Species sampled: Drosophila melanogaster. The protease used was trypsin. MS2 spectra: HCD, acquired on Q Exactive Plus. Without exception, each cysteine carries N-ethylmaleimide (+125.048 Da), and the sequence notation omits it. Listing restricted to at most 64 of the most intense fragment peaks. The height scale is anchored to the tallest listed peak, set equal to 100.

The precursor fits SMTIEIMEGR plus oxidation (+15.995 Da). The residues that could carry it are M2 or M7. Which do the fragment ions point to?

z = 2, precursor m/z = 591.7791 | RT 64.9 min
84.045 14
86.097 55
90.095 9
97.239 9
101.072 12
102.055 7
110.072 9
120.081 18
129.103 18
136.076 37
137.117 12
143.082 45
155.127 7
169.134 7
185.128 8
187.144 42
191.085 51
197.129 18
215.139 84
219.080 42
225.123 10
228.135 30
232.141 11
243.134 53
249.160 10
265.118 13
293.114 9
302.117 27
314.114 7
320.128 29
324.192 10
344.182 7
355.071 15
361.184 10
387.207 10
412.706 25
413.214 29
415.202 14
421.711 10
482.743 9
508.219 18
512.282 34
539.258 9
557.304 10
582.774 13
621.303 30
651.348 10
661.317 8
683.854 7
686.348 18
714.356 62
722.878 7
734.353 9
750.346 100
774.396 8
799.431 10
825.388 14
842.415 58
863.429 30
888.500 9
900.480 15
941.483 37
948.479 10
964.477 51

What is seen for b(2) at 219.080, y(6) at 750.346 and y(8) at 964.477 fits M7 and does not fit M2. Modified at M7: SMTIEIM[Oxidation]EGR.

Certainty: 99%
Peak annotations: y(6) 750.346; Imm-L/I 86.097; y(8) 964.477; a(2) 191.085; b(2) 219.080; y(5) 621.303; y(7) 863.429; b(3) 320.128; b(3)-H2O 302.117; y(4) 508.219; y(6)-CH4SO 686.348; y(8)-CH4SO 900.480; Imm-E-H2O 84.045; b(4)-H2O 415.202; p-H2O²⁺ 582.774; y(2) 232.141; y(5)-CH4SO 557.304; y(3) 361.184; y(7)-CH4SO 799.431; y(9)-H2O²⁺ 539.258; y(8)²⁺ 482.743; internal-TIE 344.182; Imm-E 102.055